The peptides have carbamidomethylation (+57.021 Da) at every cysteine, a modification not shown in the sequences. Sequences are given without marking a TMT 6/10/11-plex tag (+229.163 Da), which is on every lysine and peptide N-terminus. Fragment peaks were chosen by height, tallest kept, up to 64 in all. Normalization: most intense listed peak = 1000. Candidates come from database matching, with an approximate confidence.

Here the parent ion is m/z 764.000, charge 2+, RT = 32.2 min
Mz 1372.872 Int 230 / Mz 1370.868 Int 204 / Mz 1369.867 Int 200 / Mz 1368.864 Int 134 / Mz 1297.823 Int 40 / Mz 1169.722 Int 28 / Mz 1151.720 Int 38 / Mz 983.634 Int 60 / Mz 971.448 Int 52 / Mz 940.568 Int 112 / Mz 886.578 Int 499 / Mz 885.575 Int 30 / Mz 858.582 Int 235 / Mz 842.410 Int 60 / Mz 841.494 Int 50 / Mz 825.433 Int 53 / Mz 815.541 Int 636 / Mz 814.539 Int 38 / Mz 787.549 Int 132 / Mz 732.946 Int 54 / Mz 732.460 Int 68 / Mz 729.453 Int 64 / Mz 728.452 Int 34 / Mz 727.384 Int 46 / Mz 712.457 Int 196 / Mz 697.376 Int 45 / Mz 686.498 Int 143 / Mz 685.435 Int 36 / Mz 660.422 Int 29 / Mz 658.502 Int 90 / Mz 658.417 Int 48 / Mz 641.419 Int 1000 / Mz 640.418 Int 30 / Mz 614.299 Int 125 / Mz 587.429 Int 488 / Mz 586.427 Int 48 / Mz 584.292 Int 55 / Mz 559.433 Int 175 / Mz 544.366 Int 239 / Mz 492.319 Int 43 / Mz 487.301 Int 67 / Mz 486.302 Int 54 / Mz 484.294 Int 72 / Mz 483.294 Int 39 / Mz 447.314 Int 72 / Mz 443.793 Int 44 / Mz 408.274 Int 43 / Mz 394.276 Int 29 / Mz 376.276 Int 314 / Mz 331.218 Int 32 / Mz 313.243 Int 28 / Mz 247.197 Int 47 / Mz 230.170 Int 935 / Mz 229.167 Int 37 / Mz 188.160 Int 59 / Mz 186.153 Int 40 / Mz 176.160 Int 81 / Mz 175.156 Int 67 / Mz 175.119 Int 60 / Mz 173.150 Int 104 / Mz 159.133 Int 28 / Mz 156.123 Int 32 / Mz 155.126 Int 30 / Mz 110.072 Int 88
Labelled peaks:
376.276 → y1
447.314 → y2
544.366 → y3
641.419 → y4
712.457 → y5
841.494 → y6
940.568 → y7
587.429 → b1
686.498 → b2
815.541 → b3
886.578 → b4
443.793 → b4++
983.634 → b5
492.319 → b5++
1151.720 → b7
559.433 → a1
658.502 → a2
787.549 → a3
858.582 → a4
230.170 → intact tag
Plausible peptides:
  KVEAPPAK (confidence 0.99)
Modified residues: only the fixed ones
Calculated monoisotopic mass: 1525.9800 Da
Share of listed intensity explained: 66%
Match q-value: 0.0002
Protein's organism: Mus musculus
Precursor neutral mass: 1525.985 Da
Order not fixed by the main ion series: none

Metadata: The material is from Mus musculus. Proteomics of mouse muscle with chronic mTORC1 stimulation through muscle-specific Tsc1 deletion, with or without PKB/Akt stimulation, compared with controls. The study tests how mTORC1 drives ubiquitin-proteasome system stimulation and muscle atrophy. Sample details: material: skeletal muscle. The digest was prepared with trypsin. Mass spectrometer: Q Exactive HF.